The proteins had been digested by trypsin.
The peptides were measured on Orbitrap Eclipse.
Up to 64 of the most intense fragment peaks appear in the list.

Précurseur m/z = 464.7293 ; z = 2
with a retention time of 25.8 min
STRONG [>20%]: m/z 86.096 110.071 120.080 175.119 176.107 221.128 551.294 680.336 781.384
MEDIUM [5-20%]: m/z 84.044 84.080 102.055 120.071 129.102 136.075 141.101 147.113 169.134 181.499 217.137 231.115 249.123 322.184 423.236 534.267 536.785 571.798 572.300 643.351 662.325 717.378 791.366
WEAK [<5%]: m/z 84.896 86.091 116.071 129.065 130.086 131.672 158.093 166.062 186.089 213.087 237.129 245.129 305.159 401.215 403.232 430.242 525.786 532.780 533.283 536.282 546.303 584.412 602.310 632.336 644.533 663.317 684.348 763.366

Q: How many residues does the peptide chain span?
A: 7 residues.

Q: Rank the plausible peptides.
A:
* FTEQTFR [0.99]

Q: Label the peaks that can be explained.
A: [(84.044, "immonium E-H2O"), (102.055, "immonium E"), (120.080, "immonium F"), (158.093, "y1-NH3"), (175.119, "y1"), (221.128, "a2"), (231.115, "b2-H2O"), (249.123, "b2"), (305.159, "y2-NH3"), (322.184, "y2"), (423.236, "y3"), (533.283, "y4-H2O"), (534.267, "y4-NH3"), (551.294, "y4"), (662.325, "y5-H2O"), (680.336, "y5"), (763.366, "y6-H2O"), (781.384, "y6")]